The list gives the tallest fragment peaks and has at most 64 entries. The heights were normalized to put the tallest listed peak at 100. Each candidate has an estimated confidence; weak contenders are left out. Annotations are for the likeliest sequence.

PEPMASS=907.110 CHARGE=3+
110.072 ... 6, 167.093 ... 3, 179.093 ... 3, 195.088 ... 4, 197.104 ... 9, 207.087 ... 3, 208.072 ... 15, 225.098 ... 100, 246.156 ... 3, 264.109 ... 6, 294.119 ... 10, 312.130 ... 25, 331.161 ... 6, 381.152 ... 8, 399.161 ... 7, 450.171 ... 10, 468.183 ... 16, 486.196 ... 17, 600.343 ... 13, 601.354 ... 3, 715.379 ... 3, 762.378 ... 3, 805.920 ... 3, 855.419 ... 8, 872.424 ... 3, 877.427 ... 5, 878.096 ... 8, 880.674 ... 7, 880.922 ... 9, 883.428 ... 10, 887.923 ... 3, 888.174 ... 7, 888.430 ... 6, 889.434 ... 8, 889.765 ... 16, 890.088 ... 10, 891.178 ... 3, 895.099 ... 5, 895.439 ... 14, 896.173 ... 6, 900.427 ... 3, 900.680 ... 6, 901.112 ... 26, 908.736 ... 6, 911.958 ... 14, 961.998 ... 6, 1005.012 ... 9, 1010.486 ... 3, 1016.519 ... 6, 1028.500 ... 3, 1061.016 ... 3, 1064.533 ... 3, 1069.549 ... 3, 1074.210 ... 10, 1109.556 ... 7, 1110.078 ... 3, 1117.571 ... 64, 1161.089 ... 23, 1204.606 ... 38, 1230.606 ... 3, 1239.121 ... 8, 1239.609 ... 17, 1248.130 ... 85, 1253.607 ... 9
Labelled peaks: y3 +PSQ 331.16, y5 +RL 600.34, y6 +D 715.38, y9 +PSE 1028.50, y11 +PQ 1253.61, y13++ +NR 762.38, y14++ +W 855.42, y15++ +L 911.96, y17++ +SV 1005.01, y19++ +PQ 1117.57, y20++ +S 1161.09, y21++ +S 1204.61, y22++ +S 1248.13, y23+++ +H 878.10, b2 +SH 225.10, b3 +S 312.13, b4 +S 399.16, b5 +S 486.20, b10 1010.49, y22-H2O++ 1239.12, y22-NH3++ 1239.61, b2-H2O 207.09, b3-H2O 294.12, b4-H2O 381.15, b5-H2O 468.18, a2 197.10, parent-H2O+++ 901.11, imm. H 110.07
Candidate peptides: {"SHSSSPQSVLWNRPQPSEDRLPSQ": 0.99}
Mods: none
Monoisotopic mass: 2718.3110 Da
Explained intensity: 71%
Cleavages seen: 14 of 23
Taxon: Homo sapiens
Order not shown by the fragments: P6-Q7, S8-V9, N12-R13, P14-Q15, P16-E18, R20-L21, P22-Q24

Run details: The sample originates from Homo sapiens. Fragmentation was done with HCD.